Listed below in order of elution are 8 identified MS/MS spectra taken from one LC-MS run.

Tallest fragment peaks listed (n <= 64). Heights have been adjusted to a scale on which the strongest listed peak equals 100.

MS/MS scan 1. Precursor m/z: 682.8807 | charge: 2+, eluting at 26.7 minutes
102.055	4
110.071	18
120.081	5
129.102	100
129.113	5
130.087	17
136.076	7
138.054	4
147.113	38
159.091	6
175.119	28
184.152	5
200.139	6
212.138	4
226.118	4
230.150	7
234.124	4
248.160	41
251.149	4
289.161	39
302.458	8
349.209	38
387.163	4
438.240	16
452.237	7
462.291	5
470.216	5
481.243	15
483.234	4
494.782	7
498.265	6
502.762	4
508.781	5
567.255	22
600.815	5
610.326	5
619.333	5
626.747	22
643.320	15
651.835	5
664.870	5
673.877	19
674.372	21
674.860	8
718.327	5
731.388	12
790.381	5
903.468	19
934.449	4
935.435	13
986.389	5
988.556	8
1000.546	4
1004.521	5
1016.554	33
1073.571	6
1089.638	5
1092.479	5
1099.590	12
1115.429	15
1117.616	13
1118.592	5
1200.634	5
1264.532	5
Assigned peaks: Imm-E at 102.055, Imm-F at 120.081, y1-H2O at 129.102, Imm-R at 129.113, y1-NH3 at 130.087, y1 at 147.113, b3-NH3 at 226.118, y2-H2O at 230.150, y2 at 248.160, y3 at 349.209, b8++ at 452.237, y4 at 462.291, b9++ at 508.781, b11-H2O++ at 600.815, b6 at 643.320, precursor-H2O++ at 673.877, precursor-NH3++ at 674.372, b8 at 903.468, a9 at 988.556, b9 at 1016.554, b10-H2O at 1099.590, b11-H2O at 1200.634
What it could be:
1. GGKREDLFITTK: probable
Chemical formula: C60H101N17O19; Cleavages seen: 5 of 11; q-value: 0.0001; Precursor neutral mass: 1363.747 Da

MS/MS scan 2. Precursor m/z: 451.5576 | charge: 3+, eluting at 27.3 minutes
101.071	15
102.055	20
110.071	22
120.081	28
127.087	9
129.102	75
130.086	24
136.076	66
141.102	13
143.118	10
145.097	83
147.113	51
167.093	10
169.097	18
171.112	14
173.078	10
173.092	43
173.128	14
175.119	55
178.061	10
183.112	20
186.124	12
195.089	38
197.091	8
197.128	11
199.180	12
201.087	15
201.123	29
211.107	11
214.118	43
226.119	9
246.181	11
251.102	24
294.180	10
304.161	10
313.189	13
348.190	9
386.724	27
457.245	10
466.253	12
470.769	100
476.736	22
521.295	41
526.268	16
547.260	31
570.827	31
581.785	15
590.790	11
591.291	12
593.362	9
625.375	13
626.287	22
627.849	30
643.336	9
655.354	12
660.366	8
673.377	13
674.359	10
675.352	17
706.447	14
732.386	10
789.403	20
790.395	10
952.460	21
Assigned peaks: Imm-E at 102.055, Imm-Y at 136.076, a2 at 145.097, b2 at 173.092, y1 at 175.119, y2 at 304.161, y7++ at 476.736, y8++ at 526.268, y4 at 547.260, y9-H2O++ at 581.785, y9++ at 590.790, y9++ M+1 at 591.291, y5 at 675.352, y6 at 789.403, y7 at 952.460
What it could be:
1. TAEVYNKGWER: confident
Chemical formula: C60H89N17O19; Cleavages seen: 8 of 10; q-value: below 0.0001; Precursor neutral mass: 1351.651 Da

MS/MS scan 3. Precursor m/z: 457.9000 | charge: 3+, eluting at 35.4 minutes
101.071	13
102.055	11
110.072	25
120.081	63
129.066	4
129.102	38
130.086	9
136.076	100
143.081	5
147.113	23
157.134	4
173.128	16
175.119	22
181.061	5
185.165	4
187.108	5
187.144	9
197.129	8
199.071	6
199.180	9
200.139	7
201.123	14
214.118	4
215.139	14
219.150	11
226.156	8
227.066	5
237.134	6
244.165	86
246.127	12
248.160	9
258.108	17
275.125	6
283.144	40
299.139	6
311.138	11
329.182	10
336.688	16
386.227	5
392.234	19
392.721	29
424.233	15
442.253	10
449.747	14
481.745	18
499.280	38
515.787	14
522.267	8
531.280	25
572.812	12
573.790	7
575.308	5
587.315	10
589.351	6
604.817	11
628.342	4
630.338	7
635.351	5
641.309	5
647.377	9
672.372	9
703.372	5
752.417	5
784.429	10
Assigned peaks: Imm-F at 120.081, Imm-Y at 136.076, y1 at 175.119, a2 at 283.144, b2 at 311.138, y8-CH4SO++ at 392.234, y8++ at 424.233, y9-CH4SO++ at 449.747, y9++ at 481.745, y10-CH4SO++ at 499.280, y10++ at 531.280, y11-CH4SO++ at 572.812, y11++ at 604.817
What it could be:
1. YFVDAGAM(+15.99)AVRR: probable
Chemical formula: C60H94N18O17S; Cleavages seen: 5 of 11; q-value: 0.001; Precursor neutral mass: 1370.678 Da

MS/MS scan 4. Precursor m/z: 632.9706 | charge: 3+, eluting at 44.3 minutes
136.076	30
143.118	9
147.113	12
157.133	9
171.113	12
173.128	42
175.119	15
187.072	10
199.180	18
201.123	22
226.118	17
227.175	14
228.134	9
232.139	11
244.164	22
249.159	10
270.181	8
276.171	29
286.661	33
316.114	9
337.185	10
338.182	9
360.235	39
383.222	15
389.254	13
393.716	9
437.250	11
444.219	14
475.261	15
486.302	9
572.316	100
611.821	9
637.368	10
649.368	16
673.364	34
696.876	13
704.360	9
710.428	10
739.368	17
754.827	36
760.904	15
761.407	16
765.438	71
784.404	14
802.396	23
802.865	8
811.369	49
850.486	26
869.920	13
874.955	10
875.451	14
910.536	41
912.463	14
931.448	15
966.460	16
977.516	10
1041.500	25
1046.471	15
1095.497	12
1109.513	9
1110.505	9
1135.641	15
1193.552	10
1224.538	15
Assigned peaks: int(LG-CO) at 143.118, y1 at 147.113, int(LG) at 171.113, int(GE) at 187.072, b2 at 276.171, y5++ at 286.661, int(GEE) at 316.114, y6++ at 337.185, y3 at 360.235, b3 at 389.254, y4 at 475.261, y5 at 572.316, y6 at 673.364, b6 at 704.360, y13++ at 754.827, y7 at 802.396, y14++ at 811.369, y8 at 931.448, b8 at 966.460, y9 at 1046.471, b9 at 1095.497, y10 at 1193.552, b10 at 1224.538
What it could be:
1. FKLGEEFDEETPDGRK: confident
Chemical formula: C83H125N21O30; Cleavages seen: 11 of 15; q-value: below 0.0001; Precursor neutral mass: 1895.890 Da

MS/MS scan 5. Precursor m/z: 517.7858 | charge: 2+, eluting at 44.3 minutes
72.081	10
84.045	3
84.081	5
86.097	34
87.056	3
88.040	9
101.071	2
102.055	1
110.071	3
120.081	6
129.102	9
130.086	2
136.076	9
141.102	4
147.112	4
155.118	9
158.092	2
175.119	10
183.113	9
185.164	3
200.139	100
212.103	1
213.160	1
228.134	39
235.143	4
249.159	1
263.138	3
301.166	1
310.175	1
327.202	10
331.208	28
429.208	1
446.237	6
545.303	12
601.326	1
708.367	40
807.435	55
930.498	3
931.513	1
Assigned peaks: Imm-V at 72.081, Imm-L/I at 86.097, a1 at 87.056, Imm-D at 88.040, Imm-Y at 136.076, y1-NH3 at 158.092, y1 at 175.119, int(IV-CO) at 185.164, a2 at 200.139, int(IV) at 213.160, b2 at 228.134, int(VY-CO) at 235.143, int(VY) at 263.138, b3-NH3 at 310.175, b3 at 327.202, y3 at 331.208, y4-NH3 at 429.208, y4 at 446.237, y5 at 545.303, y6 at 708.367, y7 at 807.435
What it could be:
1. NIVYVDGVR: confident
Chemical formula: C46H75N13O14; Cleavages seen: 6 of 8; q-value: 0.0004; Precursor neutral mass: 1033.557 Da

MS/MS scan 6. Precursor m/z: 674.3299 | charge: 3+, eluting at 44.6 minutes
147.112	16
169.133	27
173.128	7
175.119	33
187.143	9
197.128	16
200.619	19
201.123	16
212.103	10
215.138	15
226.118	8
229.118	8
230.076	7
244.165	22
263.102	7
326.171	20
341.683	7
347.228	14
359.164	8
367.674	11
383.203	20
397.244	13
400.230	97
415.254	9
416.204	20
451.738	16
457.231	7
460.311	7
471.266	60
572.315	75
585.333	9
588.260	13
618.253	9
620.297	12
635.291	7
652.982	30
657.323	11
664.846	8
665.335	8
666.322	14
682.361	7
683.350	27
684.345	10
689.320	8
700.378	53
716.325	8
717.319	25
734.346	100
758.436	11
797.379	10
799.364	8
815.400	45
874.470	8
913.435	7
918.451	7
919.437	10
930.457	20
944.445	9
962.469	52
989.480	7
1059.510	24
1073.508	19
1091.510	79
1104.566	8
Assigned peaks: int(PV-CO) at 169.133, y1 at 175.119, int(PV) at 197.128, y4++ at 200.619, int(VE-CO) at 201.123, int(NP) at 212.103, int(APG) at 226.118, int(VE) at 229.118, int(ND) at 230.076, int(FD) at 263.102, int(PVE) at 326.171, y7-H2O++ at 341.683, b6-NH3++ at 359.164, b6++ at 367.674, y4-NH3 at 383.203, y4 at 400.230, b7++ at 416.204, y5 at 471.266, y6 at 572.315, b5 at 620.297, y7-H2O at 682.361, y7-NH3 at 683.350, y7 at 700.378, int(PVEFDQ) at 716.325, b6-NH3 at 717.319, b6 at 734.346, y8 at 815.400, b8-NH3 at 913.435, y9 at 962.469, b9 at 1059.510, y10-H2O at 1073.508, y10 at 1091.510
What it could be:
1. VKNDYNPVEFDQTAPGAR: confident
Chemical formula: C88H133N25O30; Cleavages seen: 11 of 17; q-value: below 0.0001; Precursor neutral mass: 2019.968 Da

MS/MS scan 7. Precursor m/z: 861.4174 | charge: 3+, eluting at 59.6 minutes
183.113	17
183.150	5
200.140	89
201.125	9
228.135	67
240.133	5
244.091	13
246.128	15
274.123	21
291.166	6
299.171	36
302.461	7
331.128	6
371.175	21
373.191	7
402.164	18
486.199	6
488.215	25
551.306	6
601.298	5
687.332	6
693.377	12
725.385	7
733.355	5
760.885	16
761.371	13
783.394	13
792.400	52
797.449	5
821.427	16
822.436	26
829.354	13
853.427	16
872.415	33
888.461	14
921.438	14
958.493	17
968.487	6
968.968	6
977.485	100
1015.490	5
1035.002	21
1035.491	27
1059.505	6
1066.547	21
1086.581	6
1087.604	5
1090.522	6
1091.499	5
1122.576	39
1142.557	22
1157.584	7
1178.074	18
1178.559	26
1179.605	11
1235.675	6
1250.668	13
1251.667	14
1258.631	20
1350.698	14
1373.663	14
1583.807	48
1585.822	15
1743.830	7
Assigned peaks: a2 at 200.140, b2 at 228.135, int(QD) at 244.091, int(LC(+57.02)-CO) at 246.128, int(LC(+57.02)) at 274.123, b3 at 299.171, int(SQD) at 331.128, int(PLC(+57.02)) at 371.175, int(ASQD) at 402.164, int(DPLC(+57.02)) at 486.199, y12++ at 687.332, y6 at 693.377, y14-H2O++ at 783.394, y14++ at 792.400, y7 at 821.427, y15++ at 872.415, y8 at 958.493, y17-H2O++ at 968.487, y17-NH3++ at 968.968, y17++ at 977.485, y18++ at 1035.002, y19-NH3++ at 1090.522, y20++ at 1142.557, y10 at 1157.584, y21++ at 1178.074, y11 at 1258.631, y12 at 1373.663, y14 at 1583.807, y15 at 1743.830
What it could be:
1. NIASQDPLC(+57.02)PIDTAQHQAAFQTR: confident
Chemical formula: C109H172N34O37S; Cleavages seen: 12 of 22; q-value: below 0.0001; Precursor neutral mass: 2581.230 Da

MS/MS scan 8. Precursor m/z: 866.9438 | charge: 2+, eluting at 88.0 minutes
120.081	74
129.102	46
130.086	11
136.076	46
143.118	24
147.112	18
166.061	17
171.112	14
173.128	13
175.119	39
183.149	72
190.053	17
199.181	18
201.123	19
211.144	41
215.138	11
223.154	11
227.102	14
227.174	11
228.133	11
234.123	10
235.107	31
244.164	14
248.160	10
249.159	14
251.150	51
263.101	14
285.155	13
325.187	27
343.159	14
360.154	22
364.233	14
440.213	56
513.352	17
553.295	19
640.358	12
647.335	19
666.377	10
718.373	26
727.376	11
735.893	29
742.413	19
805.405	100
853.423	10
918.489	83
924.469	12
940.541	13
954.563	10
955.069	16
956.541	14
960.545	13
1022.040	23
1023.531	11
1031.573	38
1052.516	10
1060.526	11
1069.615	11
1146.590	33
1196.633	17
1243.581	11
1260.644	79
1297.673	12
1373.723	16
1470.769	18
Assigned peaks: Imm-F at 120.081, int(LS-CO) at 173.128, y1 at 175.119, int(PI-CO) at 183.149, int(LL-CO) at 199.181, int(LS) at 201.123, int(PI) at 211.144, int(LL) at 227.174, int(IN) at 228.133, a2 at 235.107, b2 at 263.101, int(PIN) at 325.187, int(IND) at 343.159, b3 at 360.154, int(PIND) at 440.213, int(PINDL) at 553.295, y5 at 647.335, int(PINDLL) at 666.377, y6 at 718.373, y13-NH3++ at 727.376, y13++ at 735.893, y7 at 805.405, y8 at 918.489, y9 at 1031.573, y10 at 1146.590, y11 at 1260.644, y12 at 1373.723, y13 at 1470.769
What it could be:
1. DFPINDLLSATELER: confident
Chemical formula: C76H121N19O27; Cleavages seen: 10 of 14; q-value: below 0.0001; Precursor neutral mass: 1731.873 Da

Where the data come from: Source species: Nasonia vitripennis. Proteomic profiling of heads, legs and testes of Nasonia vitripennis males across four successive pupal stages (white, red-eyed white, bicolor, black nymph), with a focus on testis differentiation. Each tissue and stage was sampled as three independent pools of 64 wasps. The proteins underwent trypsin digestion. The peptides were measured on Q Exactive HF.